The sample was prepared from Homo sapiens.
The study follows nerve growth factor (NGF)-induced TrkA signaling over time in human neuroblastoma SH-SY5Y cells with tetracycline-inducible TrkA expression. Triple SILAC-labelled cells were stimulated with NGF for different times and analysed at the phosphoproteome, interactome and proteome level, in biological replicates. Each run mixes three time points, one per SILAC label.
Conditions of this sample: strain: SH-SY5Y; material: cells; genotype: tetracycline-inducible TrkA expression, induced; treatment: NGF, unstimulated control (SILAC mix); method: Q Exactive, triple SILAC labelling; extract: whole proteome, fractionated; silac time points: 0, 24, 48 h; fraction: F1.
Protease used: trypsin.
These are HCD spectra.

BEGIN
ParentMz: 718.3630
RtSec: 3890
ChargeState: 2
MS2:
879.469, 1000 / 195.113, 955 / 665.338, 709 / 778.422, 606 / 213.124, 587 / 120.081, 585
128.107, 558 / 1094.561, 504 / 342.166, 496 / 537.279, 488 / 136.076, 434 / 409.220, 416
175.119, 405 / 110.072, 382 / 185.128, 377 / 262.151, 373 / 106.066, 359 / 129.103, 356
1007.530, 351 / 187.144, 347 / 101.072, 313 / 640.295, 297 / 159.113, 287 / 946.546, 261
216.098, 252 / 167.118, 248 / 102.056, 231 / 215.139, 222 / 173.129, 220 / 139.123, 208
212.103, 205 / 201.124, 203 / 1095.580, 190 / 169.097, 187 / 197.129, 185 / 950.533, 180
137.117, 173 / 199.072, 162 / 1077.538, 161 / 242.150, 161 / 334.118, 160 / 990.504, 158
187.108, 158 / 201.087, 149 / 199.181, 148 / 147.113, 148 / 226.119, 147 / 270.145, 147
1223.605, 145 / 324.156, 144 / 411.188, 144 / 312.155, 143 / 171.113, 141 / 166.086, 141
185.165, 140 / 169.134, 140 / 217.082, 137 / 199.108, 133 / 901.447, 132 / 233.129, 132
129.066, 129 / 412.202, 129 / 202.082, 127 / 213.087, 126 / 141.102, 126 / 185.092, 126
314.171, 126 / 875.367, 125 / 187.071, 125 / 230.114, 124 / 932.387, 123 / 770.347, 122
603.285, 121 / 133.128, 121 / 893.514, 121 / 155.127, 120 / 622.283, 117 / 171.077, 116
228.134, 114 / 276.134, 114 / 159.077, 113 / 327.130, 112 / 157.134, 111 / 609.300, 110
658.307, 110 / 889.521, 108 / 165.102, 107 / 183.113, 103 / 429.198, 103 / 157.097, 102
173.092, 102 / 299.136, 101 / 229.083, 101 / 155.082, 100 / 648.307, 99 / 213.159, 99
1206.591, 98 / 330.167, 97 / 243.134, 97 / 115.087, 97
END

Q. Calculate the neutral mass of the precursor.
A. Taking the proton mass 1.00728 off the m/z and then multiplying by 2 gives 1434.711 Da.

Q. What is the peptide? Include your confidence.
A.
- (ac)-LGESQTLQQFSR - very high

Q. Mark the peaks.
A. 879.469 -> y7, 195.113 -> b2-18, 665.338 -> y5, 778.422 -> y6, 213.124 -> b2, 120.081 -> imm F, 128.107 -> a1, 1094.561 -> y9, 342.166 -> b3, 537.279 -> y4, 409.220 -> y3, 175.119 -> y1, 185.128 -> a2, 262.151 -> y2, 1007.530 -> y8, 187.144 -> internal-TL-28, 101.072 -> imm Q, 640.295 -> b6-18, 216.098 -> internal-SQ, 102.056 -> imm E, 215.139 -> internal-TL, 212.103 -> internal-QT-18, 197.129 -> internal-TL-18, 199.072 -> internal-ES-18, 1077.538 -> y9-17, 242.150 -> internal-LQ, 990.504 -> y8-17, 1223.605 -> y10, 324.156 -> b3-18, 411.188 -> b4-18, 217.082 -> internal-ES, 314.171 -> a3, 187.071 -> internal-GE, 230.114 -> internal-QT, 276.134 -> internal-QF, 159.077 -> internal-GE-28, 658.307 -> b6, 429.198 -> b4, 648.307 -> y5-17

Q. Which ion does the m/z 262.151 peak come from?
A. The ion y2 gives the peak at m/z 262.151; it corresponds to the last 2 residues (SR), charge 1+.